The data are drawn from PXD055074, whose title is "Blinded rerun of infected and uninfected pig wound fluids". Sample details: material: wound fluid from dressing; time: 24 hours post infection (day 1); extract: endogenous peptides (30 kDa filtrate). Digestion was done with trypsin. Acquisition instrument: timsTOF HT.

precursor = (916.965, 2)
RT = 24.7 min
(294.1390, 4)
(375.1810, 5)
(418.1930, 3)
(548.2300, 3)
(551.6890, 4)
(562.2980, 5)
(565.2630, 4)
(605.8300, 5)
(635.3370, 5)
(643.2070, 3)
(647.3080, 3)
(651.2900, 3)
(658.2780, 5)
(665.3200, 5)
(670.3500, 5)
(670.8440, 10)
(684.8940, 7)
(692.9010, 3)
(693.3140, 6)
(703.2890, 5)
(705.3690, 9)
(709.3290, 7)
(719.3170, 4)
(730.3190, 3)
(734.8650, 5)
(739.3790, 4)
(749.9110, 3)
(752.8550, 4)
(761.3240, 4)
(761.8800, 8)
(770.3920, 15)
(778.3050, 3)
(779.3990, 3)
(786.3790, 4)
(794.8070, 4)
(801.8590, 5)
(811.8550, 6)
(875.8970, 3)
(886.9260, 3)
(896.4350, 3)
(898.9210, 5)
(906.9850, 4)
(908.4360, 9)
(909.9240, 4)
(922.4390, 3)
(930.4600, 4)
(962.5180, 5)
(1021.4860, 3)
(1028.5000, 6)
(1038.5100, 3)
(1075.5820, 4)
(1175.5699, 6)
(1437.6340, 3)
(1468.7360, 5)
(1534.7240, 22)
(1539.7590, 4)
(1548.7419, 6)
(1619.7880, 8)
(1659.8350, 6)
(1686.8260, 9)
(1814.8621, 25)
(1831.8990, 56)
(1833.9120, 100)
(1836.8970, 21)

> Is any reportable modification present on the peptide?
No, nothing to report.

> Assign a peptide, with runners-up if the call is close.
VEEQGSQLRLQAEAFQ
How sure: 99%

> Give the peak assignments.
b14 2+ 770.39, b15 1686.83, parent-NH3 2+ 908.44, b14-NH3 2+ 761.88, y6 693.31, b13 2+ 734.87, b12 2+ 670.35, b10-NH3 2+ 562.30, y8 962.52, b13 1468.74, y9 1075.58, y2 294.14, b14 1539.76, y5 565.26, y5-NH3 548.23